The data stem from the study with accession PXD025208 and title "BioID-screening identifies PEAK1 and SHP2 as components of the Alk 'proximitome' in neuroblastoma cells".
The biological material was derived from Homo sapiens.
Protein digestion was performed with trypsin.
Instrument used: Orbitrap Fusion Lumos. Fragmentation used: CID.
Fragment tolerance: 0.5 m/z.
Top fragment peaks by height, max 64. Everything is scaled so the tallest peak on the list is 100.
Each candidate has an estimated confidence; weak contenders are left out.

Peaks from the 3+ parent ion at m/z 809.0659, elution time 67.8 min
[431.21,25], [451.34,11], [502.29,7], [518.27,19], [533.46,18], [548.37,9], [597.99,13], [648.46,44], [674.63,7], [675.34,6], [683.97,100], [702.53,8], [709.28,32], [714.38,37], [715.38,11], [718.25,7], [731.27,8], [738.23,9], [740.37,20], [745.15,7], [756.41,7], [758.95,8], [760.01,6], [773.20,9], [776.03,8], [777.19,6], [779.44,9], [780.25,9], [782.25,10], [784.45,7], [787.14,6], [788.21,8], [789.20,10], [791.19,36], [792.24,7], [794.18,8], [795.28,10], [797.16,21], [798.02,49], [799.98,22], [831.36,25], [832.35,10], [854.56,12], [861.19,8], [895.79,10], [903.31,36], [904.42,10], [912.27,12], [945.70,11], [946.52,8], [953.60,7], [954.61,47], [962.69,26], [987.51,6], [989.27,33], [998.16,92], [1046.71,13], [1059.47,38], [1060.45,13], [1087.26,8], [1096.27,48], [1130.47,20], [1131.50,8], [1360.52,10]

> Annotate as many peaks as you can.
y4 (431.21) | b5 (502.29) | y5 (518.27) | y7^2 (533.46) | y8^2 (597.99) | y9^2 (648.46) | y10^2 (683.97) | b7 (718.25) | b14^2 (738.23) | y11^2 (740.37) | y12^2 (798.02) | b8 (831.36) | b8+i (832.35) | y13^2 (854.56) | y14^2 (912.27) | b15-18^2 (945.70) | y15-18^2 (953.60) | b15^2 (954.61) | y15^2 (962.69) | b16^2 (998.16) | b17^2 or y17-18^2 (1046.71) | b10 (1059.47) | b10+i (1060.45) | b18-18^2 (1087.26) | b18^2 (1096.27) | b11 (1130.47) | b11+i (1131.50) | b13 (1360.52)

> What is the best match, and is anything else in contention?
DSLGETDIDIATEDK[TMTpro]SPVDT
Reliability: 0.99
Next best: none in contention

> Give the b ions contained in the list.
b5, b7, b8, b10, b11, b13, b14, b15, b16 and b18.

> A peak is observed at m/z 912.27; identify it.
The ion at m/z 912.27 is y14^2, corresponding to the last 14 residues (DIDIATEDKSPVDT), charge 2+.

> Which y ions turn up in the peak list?
y4, y5, y7, y8, y9, y10, y11, y12, y13, y14 and y15.

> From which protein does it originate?
3',5'-cyclic-AMP phosphodiesterase 4B (PDE4B, Q07343), residues 717 to 736.